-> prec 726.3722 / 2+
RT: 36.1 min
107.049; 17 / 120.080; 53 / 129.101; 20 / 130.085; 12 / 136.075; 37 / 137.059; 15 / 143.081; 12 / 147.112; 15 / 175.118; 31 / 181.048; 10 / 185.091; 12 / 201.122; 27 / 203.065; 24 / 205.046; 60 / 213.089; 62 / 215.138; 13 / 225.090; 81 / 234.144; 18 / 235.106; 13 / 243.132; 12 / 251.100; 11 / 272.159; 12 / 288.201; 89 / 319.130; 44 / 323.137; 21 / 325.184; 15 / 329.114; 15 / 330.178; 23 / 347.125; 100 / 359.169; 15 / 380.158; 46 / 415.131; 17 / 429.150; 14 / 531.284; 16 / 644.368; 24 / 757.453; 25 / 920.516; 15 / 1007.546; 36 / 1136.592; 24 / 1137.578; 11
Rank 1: SDIESYLIQDLR
ID confidence: firm, 99%
Modified residues: none
Molecular formula: C63H102N16O23
Calculated mass: 1450.7304 Da
Share of listed intensity explained: 29%
Observed mass: 1450.730 Da
Residues whose order the peaks leave open: S1-D2, Q9-D10
Labelled peaks: {"288.201": "y2+", "136.075": "Imm-Y", "1007.546": "y8+", "175.118": "y1+", "757.453": "y6+", "644.368": "y5+", "1136.592": "y9+", "203.065": "b2+", "531.284": "y4+", "920.516": "y7+"}

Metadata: The sample under study is from Saccharomyces cerevisiae. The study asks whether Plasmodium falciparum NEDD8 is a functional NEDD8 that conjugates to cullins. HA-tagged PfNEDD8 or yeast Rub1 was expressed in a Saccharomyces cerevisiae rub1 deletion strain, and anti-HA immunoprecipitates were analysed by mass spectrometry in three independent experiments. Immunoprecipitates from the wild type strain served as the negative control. Sample conditions: strain: BY4741; material: anti-HA immunoprecipitate of cell lysate; genotype: rub1 deletion expressing HA-tagged P. falciparum NEDD8; treatment: anti-HA immunoprecipitation; medium: YPD; extract: in-gel tryptic digest. Digestion protease: trypsin. Spectra were acquired by HCD fragmentation; the instrument was Q Exactive HF.